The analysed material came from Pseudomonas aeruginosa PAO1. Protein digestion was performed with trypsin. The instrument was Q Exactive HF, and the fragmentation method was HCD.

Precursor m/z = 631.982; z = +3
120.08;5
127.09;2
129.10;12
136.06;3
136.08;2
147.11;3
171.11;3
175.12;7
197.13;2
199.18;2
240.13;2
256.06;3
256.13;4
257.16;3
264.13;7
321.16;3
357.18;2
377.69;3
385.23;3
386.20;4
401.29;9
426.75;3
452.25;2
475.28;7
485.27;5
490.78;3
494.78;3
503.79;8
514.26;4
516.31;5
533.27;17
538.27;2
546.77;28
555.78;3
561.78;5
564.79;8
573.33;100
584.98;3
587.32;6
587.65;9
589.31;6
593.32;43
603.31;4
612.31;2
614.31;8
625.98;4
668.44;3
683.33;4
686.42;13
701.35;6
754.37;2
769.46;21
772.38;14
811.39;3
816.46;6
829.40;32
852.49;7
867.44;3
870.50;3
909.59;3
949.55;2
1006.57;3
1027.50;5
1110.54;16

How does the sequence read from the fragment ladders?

Charge 3+ and m/z 631.982 put the neutral mass of the precursor at 1892.924 Da.

Series: y; read from: C-terminus; start: water plus a proton (19.018):
y1 175.12: +156.10 = R
y3 401.29: +226.17 = a gap consistent with L/I + L/I
y4 516.31: +115.02 = D
y5 573.33: +57.02 = G
y6 686.42: +113.09 = L/I
y7 867.44: +181.02 = T(+79.97)
From the final y ion to the full peptide (MH+): 1026.49 = an unresolved gap

Reading from the N-terminal end, the b series starts at a proton (1.007):
b2 257.16: +256.15 = perhaps K + Q (order unknown)
b3 386.20: +129.04 = E
b4 485.27: +99.07 = V
b5 614.31: +129.04 = E
b6 701.35: +87.04 = S
b7 772.38: +71.03 = A
b8 829.40: +57.02 = G
b10 1027.50: +198.10 = perhaps P + T (order unknown)

So far the sequence reads <256.15>EVESAG<198.10>T[Phospho]LGD<226.17>R, with masses in place of the unread parts. Leu and Ile weigh the same, so both are written L.

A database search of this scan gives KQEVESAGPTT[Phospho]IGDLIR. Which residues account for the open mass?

256.15: KQ, 256.154 by calculation
198.10: PT, 198.100 by calculation
226.17: LI, 226.168 by calculation
Its calculated mass is 1892.924 Da, and the precursor gives 1892.924.

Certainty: 0.99
Ions assigned: 120.08 = b2-H2O++, 171.11 = internal IG, 175.12 = y1+, 240.13 = b2-NH3+, 256.13 = internal GPT, 257.16 = b2+, 357.18 = internal QEV, 377.69 = b7-H2O++, 385.23 = y7-H3PO4++, 386.20 = b3+, 401.29 = y3+, 485.27 = b4+, 514.26 = b10++, 516.31 = y4+, 533.27 = y9++, 555.78 = b11-H3PO4++, 561.78 = y10++, 573.33 = y5+, 612.31 = b12-H3PO4++, 614.31 = b5+, 625.98 = prec-H2O+++, 683.33 = b6-H2O+, 686.42 = y6+, 701.35 = b6+, 754.37 = b7-H2O+, 769.46 = y7-H3PO4+, 772.38 = b7+, 811.39 = b8-H2O+, 829.40 = b8+, 867.44 = y7+, 870.50 = y8-H3PO4+, 1027.50 = b10+, 1110.54 = b11-H3PO4+